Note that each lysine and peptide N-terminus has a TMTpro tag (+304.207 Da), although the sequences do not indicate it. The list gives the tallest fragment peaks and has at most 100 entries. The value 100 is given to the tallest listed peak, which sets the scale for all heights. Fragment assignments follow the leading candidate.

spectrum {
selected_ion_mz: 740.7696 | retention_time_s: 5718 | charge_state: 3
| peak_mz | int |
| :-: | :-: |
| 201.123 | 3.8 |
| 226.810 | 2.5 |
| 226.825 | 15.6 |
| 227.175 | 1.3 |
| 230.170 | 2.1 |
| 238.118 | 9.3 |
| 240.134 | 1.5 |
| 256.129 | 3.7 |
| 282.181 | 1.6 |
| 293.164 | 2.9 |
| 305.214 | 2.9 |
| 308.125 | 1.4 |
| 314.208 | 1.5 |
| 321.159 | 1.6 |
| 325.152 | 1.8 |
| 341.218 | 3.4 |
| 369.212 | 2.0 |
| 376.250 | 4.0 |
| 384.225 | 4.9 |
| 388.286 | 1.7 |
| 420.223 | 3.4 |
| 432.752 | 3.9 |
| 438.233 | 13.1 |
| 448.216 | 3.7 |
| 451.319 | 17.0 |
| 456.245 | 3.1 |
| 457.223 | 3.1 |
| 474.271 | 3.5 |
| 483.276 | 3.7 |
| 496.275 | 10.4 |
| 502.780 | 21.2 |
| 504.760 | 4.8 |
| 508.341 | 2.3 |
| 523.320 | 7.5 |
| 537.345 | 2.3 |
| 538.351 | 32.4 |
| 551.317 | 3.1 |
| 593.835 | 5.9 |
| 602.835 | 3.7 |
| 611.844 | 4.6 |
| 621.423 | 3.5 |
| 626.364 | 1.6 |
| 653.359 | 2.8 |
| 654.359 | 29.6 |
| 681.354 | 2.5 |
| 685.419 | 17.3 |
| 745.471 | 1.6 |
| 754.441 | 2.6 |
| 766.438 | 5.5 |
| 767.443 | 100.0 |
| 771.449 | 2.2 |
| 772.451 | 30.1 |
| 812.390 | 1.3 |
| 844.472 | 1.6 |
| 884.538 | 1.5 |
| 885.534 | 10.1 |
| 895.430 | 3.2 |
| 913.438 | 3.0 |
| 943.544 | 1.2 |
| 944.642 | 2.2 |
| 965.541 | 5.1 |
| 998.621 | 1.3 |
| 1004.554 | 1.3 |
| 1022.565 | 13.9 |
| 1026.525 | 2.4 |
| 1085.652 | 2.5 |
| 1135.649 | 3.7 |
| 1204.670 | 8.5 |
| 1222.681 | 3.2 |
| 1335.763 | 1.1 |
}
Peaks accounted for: b4 767.443, y2 538.351, y4 772.451, b3 654.359, y3 685.419, y1 451.319, b7 1022.565, y5 885.534, int. PTG-H2O 238.118, b9-H2O 1204.670, b2 523.320, b6 965.541, b1 376.250, int. LS 201.123, int. PTG 256.129, b8 1135.649, b9 1222.681, int. PTGLS 456.245, tag ion 305.214, y4-H2O 754.441, y7 1085.652, int. LPTG 369.212, a3 626.364, int. LSL 314.208, b7-H2O 1004.554, int. LL 227.175, y6 998.621, b10 1335.763
Call: AFMLPTGLSLLSFSK [0.99]
Matched intensity: 66%
Bond coverage: 13 of 14
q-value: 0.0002
From protein: Aspartate aminotransferase (B9G79_11495, A0A1Z3N9M2)
Organism: Bdellovibrio bacteriovorus
Measured neutral mass: 2219.287 Da

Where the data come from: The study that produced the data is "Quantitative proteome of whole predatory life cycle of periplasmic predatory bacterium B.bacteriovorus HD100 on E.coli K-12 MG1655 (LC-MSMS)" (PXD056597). Species: Bdellovibrio bacteriovorus HD100. The sample: strain: HD100 and K-12 MG1655; material: cell pellet; genotype: wild type; medium: Ca/HEPES buffer. The digest was prepared with trypsin. Spectrometer: Orbitrap Fusion Lumos.